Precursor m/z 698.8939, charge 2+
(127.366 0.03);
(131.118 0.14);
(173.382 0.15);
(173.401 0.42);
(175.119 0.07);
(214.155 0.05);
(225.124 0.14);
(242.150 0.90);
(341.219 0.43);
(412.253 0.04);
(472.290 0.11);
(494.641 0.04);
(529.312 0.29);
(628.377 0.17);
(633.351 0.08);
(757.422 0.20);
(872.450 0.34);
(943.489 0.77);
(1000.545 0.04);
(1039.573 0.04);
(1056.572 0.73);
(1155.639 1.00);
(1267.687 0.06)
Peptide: IQVIADEVGPSLR (99%)
Monoisotopic mass: 1395.7722 Da; Precursor error: +0.8 ppm; Cleavages seen: 9 of 12; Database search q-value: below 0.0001; From protein: Single-stranded DNA-binding protein (ssb, A0A0D8FW67); Location: 98-110; Species: Ferrimicrobium acidiphilum
Peak assignments:
1155.639	y(11)
242.150	b(2)
943.489	y(9)
1056.572	y(10)
341.219	b(3)
872.450	y(8)
529.312	y(5)
757.422	y(7)
628.377	y(6)
225.124	b(2)-NH3
472.290	y(4)
633.351	y(12)-H2O^2
175.119	y(1)
214.155	a(2)
412.253	int QVIA

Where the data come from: The sample is from Ferrimicrobium acidiphilum DSM 19497. Conditions of this sample: run type: fraction series; strain: DSM 19497; material: cells; fraction: basic reverse phase fraction 01. The digestion used trypsin. Precursors were fragmented using HCD; instrument: Orbitrap Fusion.